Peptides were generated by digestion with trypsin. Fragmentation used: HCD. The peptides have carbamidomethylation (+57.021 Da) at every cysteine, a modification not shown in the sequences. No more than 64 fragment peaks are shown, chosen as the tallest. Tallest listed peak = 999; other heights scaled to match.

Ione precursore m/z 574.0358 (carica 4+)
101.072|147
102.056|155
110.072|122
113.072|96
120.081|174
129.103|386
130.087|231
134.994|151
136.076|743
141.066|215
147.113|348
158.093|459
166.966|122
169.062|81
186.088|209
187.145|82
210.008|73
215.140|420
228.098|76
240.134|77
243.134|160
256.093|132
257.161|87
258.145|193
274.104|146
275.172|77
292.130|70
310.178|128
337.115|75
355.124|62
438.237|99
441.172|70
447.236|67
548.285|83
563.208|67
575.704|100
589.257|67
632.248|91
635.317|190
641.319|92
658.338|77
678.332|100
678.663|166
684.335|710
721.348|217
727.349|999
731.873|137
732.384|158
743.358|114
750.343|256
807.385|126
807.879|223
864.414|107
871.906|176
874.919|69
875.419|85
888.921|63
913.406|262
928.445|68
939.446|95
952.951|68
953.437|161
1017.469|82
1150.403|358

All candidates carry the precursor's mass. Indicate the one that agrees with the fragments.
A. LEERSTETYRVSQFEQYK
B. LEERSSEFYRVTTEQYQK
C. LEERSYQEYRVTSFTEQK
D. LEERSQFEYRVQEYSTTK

The answer is B. The matched b and y ions number 8 for A, 11 for B, 7 for C and 6 for D.

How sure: 99%
Ion assignments: 727.35 is y17³⁺ | 136.08 is immonium Y | 684.34 is y16³⁺ | 215.14 is a2 | 129.10 is y1-H2O | 147.11 is y1 | 130.09 is y1-NH3 | 258.15 is y2-NH3 | 120.08 is immonium F | 243.13 is b2 | 102.06 is immonium E | 101.07 is immonium Q | 731.87 is y11²⁺ | 864.41 is b14²⁺ | 438.24 is y3 | 641.32 is y15³⁺ | 257.16 is y2-H2O | 875.42 is y14-NH3²⁺ isotope | 548.29 is y4-H2O | 275.17 is y2 | 658.34 is y10²⁺ | 292.13 is int. QY | 874.92 is y14-NH3²⁺ | 928.45 is b15²⁺